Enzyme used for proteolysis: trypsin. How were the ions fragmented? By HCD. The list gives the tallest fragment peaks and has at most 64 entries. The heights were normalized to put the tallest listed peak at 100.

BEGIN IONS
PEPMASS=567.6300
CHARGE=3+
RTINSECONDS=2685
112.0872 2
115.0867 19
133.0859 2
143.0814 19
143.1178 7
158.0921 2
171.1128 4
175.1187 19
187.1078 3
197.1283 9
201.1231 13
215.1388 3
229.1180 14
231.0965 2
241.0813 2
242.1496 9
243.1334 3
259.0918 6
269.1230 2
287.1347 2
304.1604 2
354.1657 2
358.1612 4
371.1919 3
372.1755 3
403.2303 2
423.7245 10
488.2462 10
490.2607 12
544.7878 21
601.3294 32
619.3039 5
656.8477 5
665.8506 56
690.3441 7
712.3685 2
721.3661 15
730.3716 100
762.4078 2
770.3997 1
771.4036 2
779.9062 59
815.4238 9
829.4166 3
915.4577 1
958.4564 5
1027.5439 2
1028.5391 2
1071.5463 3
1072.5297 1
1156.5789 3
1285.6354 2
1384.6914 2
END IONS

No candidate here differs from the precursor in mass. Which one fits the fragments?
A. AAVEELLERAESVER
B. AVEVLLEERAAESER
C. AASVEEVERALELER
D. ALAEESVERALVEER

Candidate A. Matching b and y ions: 17 for A, 4 for B, 5 for C and 3 for D.

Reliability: firm
What each peak is:
* 175.1187 = y1
* 304.1604 = y2
* 403.2303 = y3
* 490.2607 = y4
* 619.3039 = y5
* 690.3441 = y6
* 423.7245 = y7^2
* 488.2462 = y8^2
* 544.7878 = y9^2
* 601.3294 = y10^2
* 665.8506 = y11^2
* 730.3716 = y12^2
* 779.9062 = y13^2
* 815.4238 = y14^2
* 143.0814 = b2
* 242.1496 = b3
* 371.1919 = b4
* 158.0921 = y1-NH3
* 287.1347 = y2-NH3
* 829.4166 = y7-NH3
* 958.4564 = y8-NH3
* 1071.5463 = y9-NH3
* 656.8477 = y11-H2O^2
* 721.3661 = y12-H2O^2
* 115.0867 = a2
* 143.1178 = internal AV-CO
* 171.1128 = internal AV
* 187.1078 = internal SV
* 201.1231 = internal VE-CO
* 215.1388 = internal EL-CO
* 229.1180 = internal VE
* 231.0965 = internal EE-CO
* 241.0813 = internal EE-H2O
* 243.1334 = internal EL
* 259.0918 = internal EE
* 354.1657 = internal EEL-H2O
* 358.1612 = internal VEE
* 372.1755 = internal EEL
* 112.0872 = R-NH3 immonium